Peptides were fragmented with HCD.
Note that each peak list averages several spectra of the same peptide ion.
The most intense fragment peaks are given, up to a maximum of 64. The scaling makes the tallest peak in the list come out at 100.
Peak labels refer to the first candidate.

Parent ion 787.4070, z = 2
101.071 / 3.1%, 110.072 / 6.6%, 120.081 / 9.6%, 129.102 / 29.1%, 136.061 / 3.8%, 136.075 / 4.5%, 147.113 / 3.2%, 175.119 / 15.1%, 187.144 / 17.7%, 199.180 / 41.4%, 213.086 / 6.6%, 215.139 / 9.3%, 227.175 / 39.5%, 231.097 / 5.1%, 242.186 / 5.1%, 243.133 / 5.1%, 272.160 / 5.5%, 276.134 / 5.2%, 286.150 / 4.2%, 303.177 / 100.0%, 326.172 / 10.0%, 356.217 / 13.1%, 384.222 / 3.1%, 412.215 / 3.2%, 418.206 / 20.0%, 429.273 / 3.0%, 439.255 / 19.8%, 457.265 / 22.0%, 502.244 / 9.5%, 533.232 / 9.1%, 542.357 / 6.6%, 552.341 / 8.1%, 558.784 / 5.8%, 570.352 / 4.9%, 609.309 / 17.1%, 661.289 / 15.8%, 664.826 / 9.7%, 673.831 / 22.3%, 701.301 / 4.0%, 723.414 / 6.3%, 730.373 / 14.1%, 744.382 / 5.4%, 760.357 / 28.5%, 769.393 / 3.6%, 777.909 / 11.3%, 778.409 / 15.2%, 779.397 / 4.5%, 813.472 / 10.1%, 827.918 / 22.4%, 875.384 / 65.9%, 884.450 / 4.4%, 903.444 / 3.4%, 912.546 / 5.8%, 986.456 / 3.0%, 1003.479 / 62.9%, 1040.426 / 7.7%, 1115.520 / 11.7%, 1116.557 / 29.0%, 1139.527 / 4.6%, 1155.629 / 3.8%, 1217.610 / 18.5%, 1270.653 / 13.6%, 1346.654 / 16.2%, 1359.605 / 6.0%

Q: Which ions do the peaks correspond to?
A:
y1 +R: 175.119
y2 +Q: 303.177
y3 +D: 418.206
y4 +D: 533.232
b2 +LL: 227.175
b3 +E: 356.217
b4 +T: 457.265
b5 +L: 570.352
b7 +KD: 813.472
b8 +V: 912.546
y2-NH3: 286.150
y8-H2O: 986.456
b4-H2O: 439.255
b5-H2O: 552.341
a2: 199.180
a4: 429.273
a5: 542.357
precursor-H2O(2+): 778.409
imm. Q: 101.071

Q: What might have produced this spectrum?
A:
1) LLETLKDVP[Dioxidation]DDQR (confident)